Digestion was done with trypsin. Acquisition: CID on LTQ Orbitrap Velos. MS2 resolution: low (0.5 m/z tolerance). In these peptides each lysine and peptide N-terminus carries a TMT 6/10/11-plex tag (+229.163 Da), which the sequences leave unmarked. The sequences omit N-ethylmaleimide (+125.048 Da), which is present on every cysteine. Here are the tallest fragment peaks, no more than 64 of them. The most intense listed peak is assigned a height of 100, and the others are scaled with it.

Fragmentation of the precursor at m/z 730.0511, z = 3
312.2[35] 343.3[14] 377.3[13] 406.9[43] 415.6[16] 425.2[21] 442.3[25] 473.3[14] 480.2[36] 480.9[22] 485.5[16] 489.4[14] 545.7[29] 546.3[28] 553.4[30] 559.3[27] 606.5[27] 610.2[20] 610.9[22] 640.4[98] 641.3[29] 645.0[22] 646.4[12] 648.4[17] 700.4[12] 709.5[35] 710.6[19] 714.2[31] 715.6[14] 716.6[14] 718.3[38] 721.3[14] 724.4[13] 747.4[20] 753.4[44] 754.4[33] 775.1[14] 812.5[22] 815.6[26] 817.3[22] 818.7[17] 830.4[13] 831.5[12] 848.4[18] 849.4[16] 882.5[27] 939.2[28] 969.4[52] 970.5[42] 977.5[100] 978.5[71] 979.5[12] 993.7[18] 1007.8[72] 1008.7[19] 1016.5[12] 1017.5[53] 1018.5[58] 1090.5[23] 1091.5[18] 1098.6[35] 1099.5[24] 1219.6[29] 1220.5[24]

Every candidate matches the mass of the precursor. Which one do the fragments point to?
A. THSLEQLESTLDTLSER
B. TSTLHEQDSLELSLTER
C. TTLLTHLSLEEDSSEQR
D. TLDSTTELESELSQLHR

D
A count of matched b and y ions gives 2 for A, 4 for B, 9 for C and 21 for D.

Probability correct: 99%
Ions assigned: 312.2 = y2 | 377.3 = y6^2+ | 425.2 = y3 | 485.5 = y8^2+ | 545.7 = b8^2+ | 553.4 = y4 | 559.3 = b3 | 606.5 = y10^2+ | 610.2 = b9^2+ | 640.4 = y5 | 641.3 = y5 isotope | 645.0 = b10-18^2+ | 646.4 = b4 | 709.5 = b11-18^2+ | 718.3 = b11^2+ | 721.3 = y12^2+ | 747.4 = b5 | 753.4 = y6 | 775.1 = b12^2+ | 815.6 = y14^2+ | 818.7 = b13^2+ | 830.4 = b6-18 | 848.4 = b6 | 882.5 = y7 or b14^2+ | 939.2 = b15^2+ | 969.4 = y8 | 977.5 = b7 | 978.5 = b7 isotope | 1007.8 = b16^2+ | 1090.5 = b8 | 1091.5 = b8 isotope | 1098.6 = y9 | 1099.5 = y9 isotope | 1219.6 = b9 | 1220.5 = b9 isotope